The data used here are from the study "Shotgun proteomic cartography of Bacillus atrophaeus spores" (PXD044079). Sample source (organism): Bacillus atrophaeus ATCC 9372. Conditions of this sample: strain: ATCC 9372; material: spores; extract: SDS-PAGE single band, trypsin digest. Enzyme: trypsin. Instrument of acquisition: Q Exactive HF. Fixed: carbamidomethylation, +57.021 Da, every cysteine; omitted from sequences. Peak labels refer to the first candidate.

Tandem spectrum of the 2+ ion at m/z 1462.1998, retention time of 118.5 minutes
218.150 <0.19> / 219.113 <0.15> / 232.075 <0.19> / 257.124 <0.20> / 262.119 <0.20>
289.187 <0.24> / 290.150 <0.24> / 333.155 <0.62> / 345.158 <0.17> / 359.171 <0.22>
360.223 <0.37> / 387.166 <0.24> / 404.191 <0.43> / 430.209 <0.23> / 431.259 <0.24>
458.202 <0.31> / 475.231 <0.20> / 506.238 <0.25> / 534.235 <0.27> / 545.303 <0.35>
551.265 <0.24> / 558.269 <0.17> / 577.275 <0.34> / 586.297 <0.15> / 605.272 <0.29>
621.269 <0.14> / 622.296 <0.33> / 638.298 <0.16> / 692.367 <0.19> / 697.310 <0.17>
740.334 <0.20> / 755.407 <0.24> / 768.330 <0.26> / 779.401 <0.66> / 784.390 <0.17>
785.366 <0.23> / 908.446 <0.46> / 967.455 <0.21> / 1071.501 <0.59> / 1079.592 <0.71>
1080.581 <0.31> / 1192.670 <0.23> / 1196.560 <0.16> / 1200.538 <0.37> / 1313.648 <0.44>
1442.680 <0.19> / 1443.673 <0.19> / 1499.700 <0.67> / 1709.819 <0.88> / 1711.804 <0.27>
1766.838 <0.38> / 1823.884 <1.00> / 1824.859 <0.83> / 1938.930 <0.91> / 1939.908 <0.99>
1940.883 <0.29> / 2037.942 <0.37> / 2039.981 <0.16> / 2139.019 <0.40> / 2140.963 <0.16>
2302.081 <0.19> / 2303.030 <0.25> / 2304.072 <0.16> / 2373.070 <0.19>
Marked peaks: 218.150 -> y2, 289.187 -> y3, 360.223 -> y4, 431.259 -> y5, 545.303 -> y6, 692.367 -> y7, 779.401 -> y8, 908.446 -> y9, 1071.501 -> y10, 1200.538 -> y11, 1313.648 -> y12, 1442.680 -> y13, 1499.700 -> y14, 1709.819 -> y16, 1766.838 -> y17, 1823.884 -> y18, 1938.930 -> y19, 2037.942 -> y20, 2139.019 -> y21, 2302.081 -> y22, 262.119 -> b2, 333.155 -> b3, 404.191 -> b4, 551.265 -> b5, 622.296 -> b6, 785.366 -> b7, 387.166 -> b4-NH3, 534.235 -> b5-NH3, 605.272 -> b6-NH3, 768.330 -> b7-NH3, 967.455 -> b9-H2O, 219.113 -> int AF, 257.124 -> int NAA, 290.150 -> int AAF, 1443.673 -> y13+i
Peptide call: FNAAFAYTVDGGPLGELEYESFNAAAAK (very strong)
Modifications: none
Molecular formula: C134H191N31O43
Precursor error: +4.7 ppm
Intensity explained: 62%
Bond coverage: 24 of 27
Source protein: Peptidase T (pepT, A0ABM5M2F4)
Protein positions: 190-217
Organism: Bacillus atrophaeus